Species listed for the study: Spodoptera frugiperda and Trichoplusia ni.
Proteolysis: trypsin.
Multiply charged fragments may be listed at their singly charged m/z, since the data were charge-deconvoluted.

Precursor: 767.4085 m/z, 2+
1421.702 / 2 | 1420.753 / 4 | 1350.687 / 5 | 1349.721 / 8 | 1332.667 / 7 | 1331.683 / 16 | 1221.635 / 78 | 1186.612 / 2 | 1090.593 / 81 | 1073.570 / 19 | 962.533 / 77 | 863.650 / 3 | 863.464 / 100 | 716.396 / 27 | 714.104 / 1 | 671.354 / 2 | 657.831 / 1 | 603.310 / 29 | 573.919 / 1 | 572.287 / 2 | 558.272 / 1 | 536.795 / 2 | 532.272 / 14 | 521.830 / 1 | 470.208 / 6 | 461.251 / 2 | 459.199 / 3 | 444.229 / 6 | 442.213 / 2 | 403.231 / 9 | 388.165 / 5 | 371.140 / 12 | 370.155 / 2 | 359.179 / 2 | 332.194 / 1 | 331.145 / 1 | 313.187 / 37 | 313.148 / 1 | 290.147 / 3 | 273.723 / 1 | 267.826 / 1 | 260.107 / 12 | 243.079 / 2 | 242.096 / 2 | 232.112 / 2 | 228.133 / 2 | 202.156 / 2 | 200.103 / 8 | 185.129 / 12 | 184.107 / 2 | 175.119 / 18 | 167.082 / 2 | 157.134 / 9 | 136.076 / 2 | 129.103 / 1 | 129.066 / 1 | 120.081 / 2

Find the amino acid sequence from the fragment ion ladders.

A neutral mass of 1532.802 Da follows from the precursor at m/z 767.4085 with charge 2+.

y-ion ladder, read starting at the C-terminus, from H2O plus a proton (19.018):
y1 175.119: +156.101 = R
y2 290.147: +115.028 = D
y3 403.231: +113.084 = L/I
y4 532.272: +129.041 = E
y5 603.310: +71.038 = A
y6 716.396: +113.086 = L/I
y7 863.464: +147.068 = F
y8 962.533: +99.069 = V
y9 1090.593: +128.060 = Q
y10 1221.635: +131.042 = M
The whole peptide (MH+) lies 312.17 above the last y ion, matching unidentified residues

Start at 1.007 (a proton) and follow the b series from the N-terminus:
b2 185.129: +184.122 = a mass that would fit A + L/I
b3 313.187: +128.058 = Q
b4 444.229: +131.042 = M
b5 572.287: +128.058 = Q
b6 671.354: +99.067 = V

Reading, N- to C-terminus: <gap 184.122>QMQVFLAELDR (unresolved stretches are given as masses). Mass does not tell L from I, so L stands for either.

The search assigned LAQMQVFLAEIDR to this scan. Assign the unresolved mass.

- LA: calculated 184.121, observed 184.122
The peptide's calculated mass is 1532.802 Da.

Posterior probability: 0.99
Annotation: Imm-F (120.081) | a2 (157.134) | y1 (175.119) | b2 (185.129) | internal AQ (200.103) | internal QV (228.133) | internal QM-CO (232.112) | internal QM (260.107) | y2 (290.147) | b3 (313.187) | internal AQM (331.145) | internal MQV (359.179) | internal QMQ (388.165) | y3 (403.231) | b4 (444.229) | y4 (532.272) | y9-H2O(2+) (536.795) | b5 (572.287) | y5 (603.310) | b6 (671.354) | y6 (716.396) | y7 (863.464) | y8 (962.533) | y9-NH3 (1073.570) | y9 (1090.593) | y10 (1221.635) | y11-H2O (1331.683) | y11-NH3 (1332.667)